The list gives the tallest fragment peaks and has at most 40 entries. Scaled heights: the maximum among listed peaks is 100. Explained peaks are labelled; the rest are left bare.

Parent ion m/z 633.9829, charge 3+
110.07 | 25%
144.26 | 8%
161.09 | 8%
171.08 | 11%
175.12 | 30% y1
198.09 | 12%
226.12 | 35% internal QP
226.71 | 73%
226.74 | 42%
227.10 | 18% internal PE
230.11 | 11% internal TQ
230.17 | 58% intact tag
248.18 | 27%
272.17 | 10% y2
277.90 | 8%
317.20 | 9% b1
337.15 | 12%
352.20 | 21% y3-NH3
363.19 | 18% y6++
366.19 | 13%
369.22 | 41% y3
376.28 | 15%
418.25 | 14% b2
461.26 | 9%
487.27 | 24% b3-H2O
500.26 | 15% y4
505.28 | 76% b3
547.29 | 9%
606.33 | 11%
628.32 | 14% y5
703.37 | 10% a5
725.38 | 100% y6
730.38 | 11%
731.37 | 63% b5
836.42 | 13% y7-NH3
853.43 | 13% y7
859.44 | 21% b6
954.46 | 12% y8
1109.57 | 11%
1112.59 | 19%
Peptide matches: {"(+229.16)-STSPEQSTQPQMPPR": "99%"}
Monoisotopic mass: 1898.9359 Da
Error: -4.8 ppm
Bond coverage: 13 of 14
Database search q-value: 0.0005
Observed mass: 1898.927 Da
Cleavage: one end was not made by the enzyme
Order not shown by the fragments: P4-E5

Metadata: Sample origin: Arabidopsis thaliana. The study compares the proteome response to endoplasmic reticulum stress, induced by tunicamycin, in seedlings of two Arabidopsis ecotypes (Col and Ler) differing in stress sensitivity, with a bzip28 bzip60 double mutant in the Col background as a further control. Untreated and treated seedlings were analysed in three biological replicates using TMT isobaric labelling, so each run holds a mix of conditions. Conditions of this sample: material: whole seedlings. Digestion enzyme: trypsin. Recorded with HCD fragmentation (instrument: Q Exactive).